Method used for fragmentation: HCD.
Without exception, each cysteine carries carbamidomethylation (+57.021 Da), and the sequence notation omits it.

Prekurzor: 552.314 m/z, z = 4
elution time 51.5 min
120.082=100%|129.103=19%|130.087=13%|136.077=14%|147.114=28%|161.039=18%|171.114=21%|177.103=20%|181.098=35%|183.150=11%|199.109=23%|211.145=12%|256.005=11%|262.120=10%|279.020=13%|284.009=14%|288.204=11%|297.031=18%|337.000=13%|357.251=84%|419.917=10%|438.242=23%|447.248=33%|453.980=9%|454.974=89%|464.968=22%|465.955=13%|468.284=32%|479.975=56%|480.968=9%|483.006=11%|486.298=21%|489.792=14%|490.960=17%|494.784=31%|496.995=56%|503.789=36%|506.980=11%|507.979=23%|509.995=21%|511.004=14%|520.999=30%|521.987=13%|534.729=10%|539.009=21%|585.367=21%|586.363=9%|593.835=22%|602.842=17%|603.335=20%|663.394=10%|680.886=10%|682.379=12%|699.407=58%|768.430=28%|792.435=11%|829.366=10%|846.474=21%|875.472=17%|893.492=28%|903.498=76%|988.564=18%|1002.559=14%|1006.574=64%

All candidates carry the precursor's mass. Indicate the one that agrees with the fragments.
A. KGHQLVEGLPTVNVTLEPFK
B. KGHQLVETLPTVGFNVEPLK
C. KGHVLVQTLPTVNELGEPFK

(B)

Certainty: secure, 99%
Marked peaks: y1 = 147.114; y3 = 357.251; y4 = 486.298; y5 = 585.367; y6 = 699.407; y7 = 846.474; y8 = 903.498; y9 = 1002.559; b6 = 663.394; b7 = 792.435; b8 = 893.492; b8++ = 447.248; b9 = 1006.574; b9++ = 503.789; b11++ = 602.842; b13++ = 680.886; y1-H2O = 129.103; y1-NH3 = 130.087; y4-H2O = 468.284; y6-NH3 = 682.379; b8-H2O = 875.472; b8-H2O++ = 438.242; b9-H2O = 988.564; b9-H2O++ = 494.784; b11-H2O++ = 593.835; internal PT-CO = 171.114; internal PT-H2O = 181.098; internal LP-CO = 183.150; internal PT = 199.109; internal LP = 211.145; internal FN = 262.120; imm F = 120.082